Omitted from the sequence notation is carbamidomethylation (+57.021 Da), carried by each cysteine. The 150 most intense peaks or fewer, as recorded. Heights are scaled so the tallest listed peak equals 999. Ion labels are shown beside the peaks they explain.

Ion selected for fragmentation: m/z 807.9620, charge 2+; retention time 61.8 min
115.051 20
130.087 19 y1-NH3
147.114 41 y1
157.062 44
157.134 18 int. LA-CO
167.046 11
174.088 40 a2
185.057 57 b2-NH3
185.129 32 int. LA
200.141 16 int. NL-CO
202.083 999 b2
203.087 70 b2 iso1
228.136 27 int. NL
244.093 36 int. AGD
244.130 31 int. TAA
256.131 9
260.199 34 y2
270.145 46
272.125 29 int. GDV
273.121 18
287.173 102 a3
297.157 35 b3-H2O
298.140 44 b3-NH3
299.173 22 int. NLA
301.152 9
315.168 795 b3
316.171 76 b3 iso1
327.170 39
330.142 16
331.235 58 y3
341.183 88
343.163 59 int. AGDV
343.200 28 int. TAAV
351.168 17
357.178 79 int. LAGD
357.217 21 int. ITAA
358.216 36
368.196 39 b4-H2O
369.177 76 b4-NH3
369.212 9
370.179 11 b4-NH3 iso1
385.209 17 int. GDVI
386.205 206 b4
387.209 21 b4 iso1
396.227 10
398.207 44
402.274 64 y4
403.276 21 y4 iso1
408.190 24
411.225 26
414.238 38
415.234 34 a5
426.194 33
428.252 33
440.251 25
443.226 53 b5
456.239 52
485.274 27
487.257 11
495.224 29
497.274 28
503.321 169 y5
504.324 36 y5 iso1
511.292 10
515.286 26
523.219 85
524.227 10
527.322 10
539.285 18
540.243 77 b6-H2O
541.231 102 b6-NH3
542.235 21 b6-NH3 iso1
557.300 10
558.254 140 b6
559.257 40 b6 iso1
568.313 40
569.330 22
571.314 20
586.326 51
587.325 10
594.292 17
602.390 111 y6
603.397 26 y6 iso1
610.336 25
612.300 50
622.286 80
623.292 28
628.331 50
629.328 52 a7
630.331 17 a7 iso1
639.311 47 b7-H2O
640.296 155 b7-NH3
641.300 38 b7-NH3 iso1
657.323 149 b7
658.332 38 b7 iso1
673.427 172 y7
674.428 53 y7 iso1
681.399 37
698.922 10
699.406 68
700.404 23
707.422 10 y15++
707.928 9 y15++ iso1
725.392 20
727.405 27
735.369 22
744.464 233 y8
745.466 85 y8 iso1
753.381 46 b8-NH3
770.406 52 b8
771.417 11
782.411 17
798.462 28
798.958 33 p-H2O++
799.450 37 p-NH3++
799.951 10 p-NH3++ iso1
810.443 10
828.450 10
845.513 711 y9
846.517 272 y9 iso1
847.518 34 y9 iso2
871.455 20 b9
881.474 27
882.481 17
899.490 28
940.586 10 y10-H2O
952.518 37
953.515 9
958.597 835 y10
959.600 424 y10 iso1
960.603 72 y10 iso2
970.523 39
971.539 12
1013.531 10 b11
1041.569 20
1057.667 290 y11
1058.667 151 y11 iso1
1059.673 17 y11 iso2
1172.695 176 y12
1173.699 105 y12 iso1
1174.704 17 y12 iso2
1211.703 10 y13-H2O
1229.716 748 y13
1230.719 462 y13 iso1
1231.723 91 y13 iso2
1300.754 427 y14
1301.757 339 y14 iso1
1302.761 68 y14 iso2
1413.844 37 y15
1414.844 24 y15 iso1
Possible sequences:
1. SNLAGDVITAAVTAAIK: 99%
Modified residues: none
Formula: C70H123N19O24
Monoisotopic mass: 1613.8988 Da
Precursor mass error: +6.6 ppm
Matched intensity: 86%
Cleavages seen: 15 of 16
Protein: Reticulophagy regulator 1 (RETREG1, Q9H6L5)
Species: Homo sapiens
Order taken from the database: S1-N2

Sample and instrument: Sample source (organism): Homo sapiens. Fragmentation type: HCD.